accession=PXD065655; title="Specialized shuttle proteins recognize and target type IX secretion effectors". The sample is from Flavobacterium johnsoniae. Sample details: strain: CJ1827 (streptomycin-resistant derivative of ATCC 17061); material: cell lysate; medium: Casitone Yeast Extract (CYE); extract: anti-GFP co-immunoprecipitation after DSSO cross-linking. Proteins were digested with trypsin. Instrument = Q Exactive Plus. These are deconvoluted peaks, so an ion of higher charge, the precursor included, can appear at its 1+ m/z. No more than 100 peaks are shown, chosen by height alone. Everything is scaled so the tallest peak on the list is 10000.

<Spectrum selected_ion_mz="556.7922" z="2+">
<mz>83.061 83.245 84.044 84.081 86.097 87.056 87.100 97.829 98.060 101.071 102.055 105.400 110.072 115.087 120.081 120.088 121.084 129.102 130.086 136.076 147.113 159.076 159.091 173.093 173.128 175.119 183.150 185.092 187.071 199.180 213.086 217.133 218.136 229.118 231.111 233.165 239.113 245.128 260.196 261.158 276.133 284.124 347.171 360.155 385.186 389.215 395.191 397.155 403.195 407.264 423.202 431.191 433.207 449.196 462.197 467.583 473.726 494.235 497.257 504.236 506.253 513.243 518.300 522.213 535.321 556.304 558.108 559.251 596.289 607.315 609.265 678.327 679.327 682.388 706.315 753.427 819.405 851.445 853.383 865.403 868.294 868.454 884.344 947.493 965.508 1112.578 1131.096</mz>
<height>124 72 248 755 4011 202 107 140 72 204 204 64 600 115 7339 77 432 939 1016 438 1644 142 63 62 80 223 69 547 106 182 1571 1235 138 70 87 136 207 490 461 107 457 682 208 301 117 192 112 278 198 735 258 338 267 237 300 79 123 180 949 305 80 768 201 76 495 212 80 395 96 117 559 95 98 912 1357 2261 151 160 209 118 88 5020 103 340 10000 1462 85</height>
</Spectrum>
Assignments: 147.113 y1, 260.196 y2, 407.264 y3, 535.321 y4, 682.388 y5, 753.427 y6, 868.454 y7, 965.508 y8, 245.128 b2, 360.155 b3, 431.191 b4, 706.315 b6, 853.383 b7, 129.102 y1-H2O, 130.086 y1-NH3, 518.300 y4-NH3, 947.493 y8-H2O, 217.133 a2, 403.195 a4, 678.327 a6, 1112.578 parent, 159.076 internal DA-CO, 185.092 internal PD-CO, 187.071 internal DA, 213.086 internal PD, 233.165 internal FI-CO, 261.158 internal FI, 276.133 internal FQ, 284.124 internal PDA, 347.171 internal AFQ, 389.215 internal QFI, 423.202 internal FQF, 462.197 internal DAFQ, 494.235 internal AFQF, 559.251 internal PDAFQ, 84.044 imm(Q-NH3), 84.081 imm(K-NH3), 86.097 imm(L/I), 101.071 imm(Q), 120.081 imm(F), 87.100 imm(L/I) isotope, 121.084 imm(F) isotope, 218.136 a2 isotope
Best hit: FPDAFQFIK
Posterior probability: 0.99
Calculated monoisotopic mass: 1111.5702 Da
Mass error: -0.3 ppm
Matched intensity: 85%
Bonds covered: 8 of 8
Observed mass: 1111.570 Da
Residues the ladder does not order: none